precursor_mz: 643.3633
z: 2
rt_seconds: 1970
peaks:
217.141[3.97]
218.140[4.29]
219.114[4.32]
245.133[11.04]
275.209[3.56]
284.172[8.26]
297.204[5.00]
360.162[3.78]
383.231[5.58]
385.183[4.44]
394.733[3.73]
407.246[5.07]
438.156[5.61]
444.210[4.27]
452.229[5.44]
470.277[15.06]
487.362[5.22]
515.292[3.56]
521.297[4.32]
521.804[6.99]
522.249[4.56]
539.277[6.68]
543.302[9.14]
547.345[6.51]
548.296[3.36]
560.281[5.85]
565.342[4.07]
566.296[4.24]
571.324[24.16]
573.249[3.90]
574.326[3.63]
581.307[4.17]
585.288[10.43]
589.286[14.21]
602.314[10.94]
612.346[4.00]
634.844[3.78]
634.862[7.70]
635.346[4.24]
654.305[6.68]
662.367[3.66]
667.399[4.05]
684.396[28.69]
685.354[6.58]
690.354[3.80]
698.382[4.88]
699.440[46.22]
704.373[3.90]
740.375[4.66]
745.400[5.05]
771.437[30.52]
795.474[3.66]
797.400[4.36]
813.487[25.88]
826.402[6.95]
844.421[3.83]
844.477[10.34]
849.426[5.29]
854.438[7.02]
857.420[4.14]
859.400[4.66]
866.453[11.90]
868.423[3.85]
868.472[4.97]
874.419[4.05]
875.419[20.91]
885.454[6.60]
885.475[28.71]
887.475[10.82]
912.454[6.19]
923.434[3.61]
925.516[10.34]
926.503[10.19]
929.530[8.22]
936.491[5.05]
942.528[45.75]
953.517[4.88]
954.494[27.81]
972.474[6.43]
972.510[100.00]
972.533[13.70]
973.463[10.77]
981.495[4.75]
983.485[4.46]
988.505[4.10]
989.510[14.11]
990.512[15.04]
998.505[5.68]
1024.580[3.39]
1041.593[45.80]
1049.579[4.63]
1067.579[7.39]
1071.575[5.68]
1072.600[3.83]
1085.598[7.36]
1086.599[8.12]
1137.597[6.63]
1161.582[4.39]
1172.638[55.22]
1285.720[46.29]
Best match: LSISNSLTSVHK
Match probability: 99%
Competing matches: -
Mods: none
Molecular formula: C55H96N16O19
Theoretical neutral mass: 1284.7038 Da
Precursor error: +6.4 ppm
Backbone bonds with an ion: 9 of 11
Assignments:
y2 +HK 284.172
y4 +SV 470.277
y5 +T 571.324
y6 +L 684.396
y7 +S 771.437
y8 +N 885.475
y9 +S 972.510
y10 +I 1085.598
y10++ 543.302
y11 +S 1172.638
b5 515.292
b6 +S 602.314
y9-H2O 954.494
y10-H2O 1067.579
b4-H2O 383.231
b6-NH3 585.288
b7-NH3 698.382
precursor-NH3++ 634.844
precursor 1285.720
precursor-NH3++ isotope 635.346
y10 isotope 1086.599

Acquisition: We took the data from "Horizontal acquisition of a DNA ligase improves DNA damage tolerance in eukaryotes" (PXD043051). The sample originates from Adineta vaga. Sample conditions: material: whole animal soluble protein extract. The protease here was trypsin. Instrument: timsTOF Pro.